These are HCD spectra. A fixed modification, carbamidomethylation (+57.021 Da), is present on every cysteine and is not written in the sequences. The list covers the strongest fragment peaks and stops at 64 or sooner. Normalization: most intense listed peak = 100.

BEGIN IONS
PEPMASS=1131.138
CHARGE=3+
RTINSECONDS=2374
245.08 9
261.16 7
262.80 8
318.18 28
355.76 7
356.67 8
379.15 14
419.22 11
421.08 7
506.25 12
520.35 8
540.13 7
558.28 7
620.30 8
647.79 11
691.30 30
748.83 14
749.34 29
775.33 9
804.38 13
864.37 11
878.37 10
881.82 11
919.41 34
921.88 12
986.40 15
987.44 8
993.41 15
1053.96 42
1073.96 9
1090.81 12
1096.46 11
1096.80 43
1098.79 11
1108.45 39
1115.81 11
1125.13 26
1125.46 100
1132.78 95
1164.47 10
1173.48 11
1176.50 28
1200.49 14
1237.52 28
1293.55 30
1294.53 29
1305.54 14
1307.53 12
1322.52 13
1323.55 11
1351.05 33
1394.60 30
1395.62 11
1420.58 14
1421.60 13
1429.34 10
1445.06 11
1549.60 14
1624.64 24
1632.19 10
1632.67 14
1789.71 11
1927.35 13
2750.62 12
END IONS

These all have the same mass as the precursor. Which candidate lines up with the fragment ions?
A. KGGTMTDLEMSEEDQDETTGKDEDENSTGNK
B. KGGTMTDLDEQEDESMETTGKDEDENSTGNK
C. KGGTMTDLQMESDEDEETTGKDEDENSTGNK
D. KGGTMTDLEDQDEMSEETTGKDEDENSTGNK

Best fit: B
Match counts for b and y ions: 15 for A, 23 for B, 14 for C and 17 for D.

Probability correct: 0.99
Peak assignments: 245.08 is internal DE, 261.16 is y2, 318.18 is y3, 419.22 is y4, 506.25 is y5, 558.28 is b6-H2O, 620.30 is y6, 691.30 is b7, 749.34 is y7, 775.33 is b14++, 804.38 is b8, 864.37 is y8, 878.37 is y16++, 919.41 is b9, 921.88 is y17++, 986.40 is y18++, 993.41 is y9, 1108.45 is y10, 1125.13 is parent-H2O+++, 1125.46 is parent-NH3+++, 1176.50 is b11, 1293.55 is y12, 1305.54 is b12, 1351.05 is y24++, 1394.60 is y13, 1420.58 is b13, 1549.60 is b14